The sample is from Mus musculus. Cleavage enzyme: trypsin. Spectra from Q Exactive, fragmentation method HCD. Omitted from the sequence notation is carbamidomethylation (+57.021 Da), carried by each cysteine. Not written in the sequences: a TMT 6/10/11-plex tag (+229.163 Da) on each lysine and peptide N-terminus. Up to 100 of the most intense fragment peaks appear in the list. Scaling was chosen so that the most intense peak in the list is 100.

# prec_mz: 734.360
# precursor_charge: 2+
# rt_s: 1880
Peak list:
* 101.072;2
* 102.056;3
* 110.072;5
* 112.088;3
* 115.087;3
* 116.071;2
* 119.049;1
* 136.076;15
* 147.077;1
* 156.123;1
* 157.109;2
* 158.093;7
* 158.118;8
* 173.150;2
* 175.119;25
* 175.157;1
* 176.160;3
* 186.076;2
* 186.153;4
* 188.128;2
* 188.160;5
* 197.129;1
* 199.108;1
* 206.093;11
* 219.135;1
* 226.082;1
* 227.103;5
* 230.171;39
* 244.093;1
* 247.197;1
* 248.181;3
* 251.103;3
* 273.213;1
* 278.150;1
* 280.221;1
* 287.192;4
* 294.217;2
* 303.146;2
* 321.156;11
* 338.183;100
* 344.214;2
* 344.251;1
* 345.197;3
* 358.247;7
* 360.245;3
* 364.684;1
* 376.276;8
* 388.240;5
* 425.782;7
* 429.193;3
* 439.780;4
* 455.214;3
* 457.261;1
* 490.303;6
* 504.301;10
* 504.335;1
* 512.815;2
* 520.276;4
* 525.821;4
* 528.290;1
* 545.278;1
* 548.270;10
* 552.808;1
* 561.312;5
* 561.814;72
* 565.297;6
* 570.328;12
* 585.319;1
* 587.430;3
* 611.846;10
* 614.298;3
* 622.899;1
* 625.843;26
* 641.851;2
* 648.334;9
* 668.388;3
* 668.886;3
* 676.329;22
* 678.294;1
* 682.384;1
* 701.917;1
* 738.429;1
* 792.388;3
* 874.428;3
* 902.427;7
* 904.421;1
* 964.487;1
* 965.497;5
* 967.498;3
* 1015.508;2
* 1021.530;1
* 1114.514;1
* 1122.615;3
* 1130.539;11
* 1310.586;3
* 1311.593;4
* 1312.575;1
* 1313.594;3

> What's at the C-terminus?
R, arginine.

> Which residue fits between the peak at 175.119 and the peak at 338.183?
For a gap of 163.064, the match is tyrosine (Y), with residue mass 163.063.

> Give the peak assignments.
m/z 175.119: y1
m/z 338.183: y2
m/z 792.388: y6
m/z 287.192: b1
m/z 388.240: b2
m/z 548.270: b3
m/z 676.329: b4
m/z 902.427: b6
m/z 1015.508: b7
m/z 1130.539: b8
m/z 157.109: y1-H2O
m/z 158.093: y1-NH3
m/z 321.156: y2-NH3
m/z 360.245: a2
m/z 520.276: a3
m/z 648.334: a4
m/z 874.428: a6
m/z 455.214: int. PELD
m/z 101.072: immonium Q
m/z 102.056: immonium E
m/z 112.088: immonium R-NH3
m/z 136.076: immonium Y
m/z 230.171: cleaved tag

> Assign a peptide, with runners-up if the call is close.
- GTCQPELDYR [99%]